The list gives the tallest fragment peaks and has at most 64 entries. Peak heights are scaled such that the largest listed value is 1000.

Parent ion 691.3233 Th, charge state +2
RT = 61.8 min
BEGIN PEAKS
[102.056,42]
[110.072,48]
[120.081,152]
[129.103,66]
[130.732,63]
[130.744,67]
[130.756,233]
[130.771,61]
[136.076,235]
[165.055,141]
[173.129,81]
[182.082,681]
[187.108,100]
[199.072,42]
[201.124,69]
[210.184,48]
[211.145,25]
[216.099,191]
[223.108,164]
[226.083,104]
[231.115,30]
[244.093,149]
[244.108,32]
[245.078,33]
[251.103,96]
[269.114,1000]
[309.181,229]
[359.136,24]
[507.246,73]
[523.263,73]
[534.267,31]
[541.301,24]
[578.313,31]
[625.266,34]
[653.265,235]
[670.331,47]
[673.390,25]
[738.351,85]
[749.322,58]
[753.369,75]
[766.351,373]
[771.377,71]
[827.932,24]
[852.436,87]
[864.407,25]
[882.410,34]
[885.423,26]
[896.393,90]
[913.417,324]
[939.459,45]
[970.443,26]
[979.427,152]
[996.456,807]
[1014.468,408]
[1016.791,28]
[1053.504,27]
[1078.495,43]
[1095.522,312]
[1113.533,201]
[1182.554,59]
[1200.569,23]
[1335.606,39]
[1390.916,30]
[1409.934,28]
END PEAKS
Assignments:
| m/z | ion |
|---|---|
| 182.082 | y1 |
| 269.114 | y2 |
| 244.093 | b2 |
| 653.265 | b6 |
| 766.351 | b7 |
| 913.417 | b8 |
| 1014.468 | b9 |
| 1113.533 | b10 |
| 1200.569 | b11 |
| 251.103 | y2-H2O |
| 226.083 | b2-H2O |
| 749.322 | b7-NH3 |
| 896.393 | b8-NH3 |
| 996.456 | b9-H2O |
| 1095.522 | b10-H2O |
| 1182.554 | b11-H2O |
| 216.099 | a2 |
| 625.266 | a6 |
| 738.351 | a7 |
| 885.423 | a8 |
| 173.129 | int(TV-CO) |
| 187.108 | int(VS) |
| 201.124 | int(TV) |
| 102.056 | imm E |
| 110.072 | imm H |
| 120.081 | imm F |
| 136.076 | imm Y |
Best hit: NEGSQHIFTVSY 98%
Matched intensity: 72%; Bond coverage: 7 of 11; Observed mass: 1380.632 Da; Order not shown by the fragments: N1-E2, G3-H6

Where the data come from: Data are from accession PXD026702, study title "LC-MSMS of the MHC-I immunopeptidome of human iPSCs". Organism of origin: Homo sapiens. The peptides under study were measured in the absence of a protease digestion step. The experiment used Q Exactive HF as its mass spectrometer.